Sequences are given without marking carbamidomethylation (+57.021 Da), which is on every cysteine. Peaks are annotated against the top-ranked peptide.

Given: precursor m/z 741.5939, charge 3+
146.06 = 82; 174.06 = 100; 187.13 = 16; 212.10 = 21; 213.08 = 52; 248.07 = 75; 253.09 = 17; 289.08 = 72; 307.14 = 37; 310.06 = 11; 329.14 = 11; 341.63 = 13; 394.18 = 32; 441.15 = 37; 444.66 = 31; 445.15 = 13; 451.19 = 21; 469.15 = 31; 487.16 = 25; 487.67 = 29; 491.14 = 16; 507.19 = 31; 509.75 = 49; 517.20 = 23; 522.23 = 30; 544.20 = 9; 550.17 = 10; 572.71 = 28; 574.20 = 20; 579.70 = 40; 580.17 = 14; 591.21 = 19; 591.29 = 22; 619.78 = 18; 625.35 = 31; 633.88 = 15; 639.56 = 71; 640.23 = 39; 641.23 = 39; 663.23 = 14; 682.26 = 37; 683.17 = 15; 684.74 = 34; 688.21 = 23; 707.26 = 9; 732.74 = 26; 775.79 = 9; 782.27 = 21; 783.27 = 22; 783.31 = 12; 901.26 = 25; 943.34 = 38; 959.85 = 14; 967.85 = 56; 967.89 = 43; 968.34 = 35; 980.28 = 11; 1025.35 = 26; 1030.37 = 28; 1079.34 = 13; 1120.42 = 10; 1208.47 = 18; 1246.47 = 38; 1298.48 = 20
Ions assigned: 146.06 is a1, 174.06 is b1, 289.08 is b2, 307.14 is y2, 394.18 is y3, 451.19 is y4, 522.23 is y5, 544.20 is y10++, 572.71 is y11++, 682.26 is y6, 782.27 is y15++, 783.31 is y7, 943.34 is y8, 967.85 is y18++, 1025.35 is y19++, 1030.37 is y9, 1079.34 is b9, 1298.48 is y13-H2O
Possible peptides:
* [Acetyl]-MDPNCSCATGGSCTCAGSCK, 99%
Formula: C80H131N27O35S6
Theoretical neutral mass: 2221.7625 Da
Precursor error: -1.2 ppm
Explained intensity: 36%
Precursor neutral mass: 2221.760 Da

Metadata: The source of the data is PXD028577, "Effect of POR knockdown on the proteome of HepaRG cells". Organism(s): Homo sapiens. Proteomic effects of CRISPR/Cas9-mediated POR knockdown in the human hepatic cell line HepaRG were studied. Two independent POR knockdown lines were compared with a vector control line using label-free LC-MS/MS, with three biological replicates each. Experimental condition: strain: HepaRG; material: differentiated HepaRG cells; genotype: vector control. The sample was digested using trypsin. These spectra were measured on 6550 iFunnel Q-TOF LC/MS.